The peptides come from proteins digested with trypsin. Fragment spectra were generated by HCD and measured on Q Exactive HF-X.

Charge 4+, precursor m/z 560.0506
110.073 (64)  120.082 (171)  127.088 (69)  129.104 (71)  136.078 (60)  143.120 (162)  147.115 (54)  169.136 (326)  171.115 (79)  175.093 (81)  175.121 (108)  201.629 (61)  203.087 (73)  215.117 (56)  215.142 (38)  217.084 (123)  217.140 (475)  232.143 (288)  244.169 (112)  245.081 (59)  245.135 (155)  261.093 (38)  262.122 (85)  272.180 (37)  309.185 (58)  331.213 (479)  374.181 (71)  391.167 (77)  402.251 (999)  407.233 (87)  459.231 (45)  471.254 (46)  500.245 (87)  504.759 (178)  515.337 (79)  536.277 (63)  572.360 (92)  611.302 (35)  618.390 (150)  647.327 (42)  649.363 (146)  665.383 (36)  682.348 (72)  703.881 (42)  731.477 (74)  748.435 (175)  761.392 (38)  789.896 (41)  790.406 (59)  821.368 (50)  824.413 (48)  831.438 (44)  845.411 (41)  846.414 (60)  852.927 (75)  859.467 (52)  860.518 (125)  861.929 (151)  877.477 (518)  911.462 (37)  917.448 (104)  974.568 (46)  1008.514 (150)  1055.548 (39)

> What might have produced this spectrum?
1) DEDNKLQLVHTLN[Deamidated]GSGLAVGR - 98%

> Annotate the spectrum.
110.07 = imm H | 175.12 = y1 | 201.63 = y4++ | 215.12 = y2-NH3 | 217.08 = a2 | 232.14 = y2 | 245.08 = b2 | 331.21 = y3 | 402.25 = y4 | 515.34 = y5 | 572.36 = y6 | 647.33 = b11++ | 703.88 = b12++ | 761.39 = b13++ | 789.90 = b14++ | 824.41 = b15-H2O++ | 831.44 = y9 | 852.93 = b16-H2O++ | 861.93 = b16++ | 1055.55 = b9

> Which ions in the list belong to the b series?
b2, b9, b11, b12, b13, b14 and b16.